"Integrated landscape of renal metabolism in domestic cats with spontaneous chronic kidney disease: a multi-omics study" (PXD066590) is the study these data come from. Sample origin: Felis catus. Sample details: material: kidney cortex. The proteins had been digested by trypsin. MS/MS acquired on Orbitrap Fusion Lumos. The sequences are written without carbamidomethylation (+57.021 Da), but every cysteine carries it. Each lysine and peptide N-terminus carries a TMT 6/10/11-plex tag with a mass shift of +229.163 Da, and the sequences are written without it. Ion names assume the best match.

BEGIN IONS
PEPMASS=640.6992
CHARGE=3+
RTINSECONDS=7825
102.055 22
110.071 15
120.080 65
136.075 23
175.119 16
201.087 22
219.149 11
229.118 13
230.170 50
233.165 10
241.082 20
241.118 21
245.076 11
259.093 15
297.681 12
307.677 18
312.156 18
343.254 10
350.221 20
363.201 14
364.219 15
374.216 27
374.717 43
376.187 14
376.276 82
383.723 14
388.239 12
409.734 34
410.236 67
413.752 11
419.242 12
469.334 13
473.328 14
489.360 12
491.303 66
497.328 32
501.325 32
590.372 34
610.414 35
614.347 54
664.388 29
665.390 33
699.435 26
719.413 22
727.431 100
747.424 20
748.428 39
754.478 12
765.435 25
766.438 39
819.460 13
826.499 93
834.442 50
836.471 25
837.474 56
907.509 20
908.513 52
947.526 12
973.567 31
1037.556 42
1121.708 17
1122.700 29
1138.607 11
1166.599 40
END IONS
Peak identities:
- y1, 376.276
- y2, 491.303
- y3, 590.372
- y4, 719.413
- y5, 834.442
- y6, 947.526
- b4, 614.347
- b5, 727.431
- b6, 826.499
- b7, 973.567
- a5, 699.435
- internal-FLD, 376.187
- immonium E, 102.055
- immonium F, 120.080
- intact tag, 230.170
Rank 1: AQQGIVFLDEVDK
Chance of being right: 0.99
Elemental formula: C81[13C]8H144N18[15N]2O26; Error: -0.6 ppm; Bonds covered: 9 of 12; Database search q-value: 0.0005; From protein: ClpX-type ZB domain-containing protein (CLPX, A0ABI7YHG1); Protein positions: 362-374; Neutral mass: 1919.076 Da; Order not shown by the fragments: A1-G4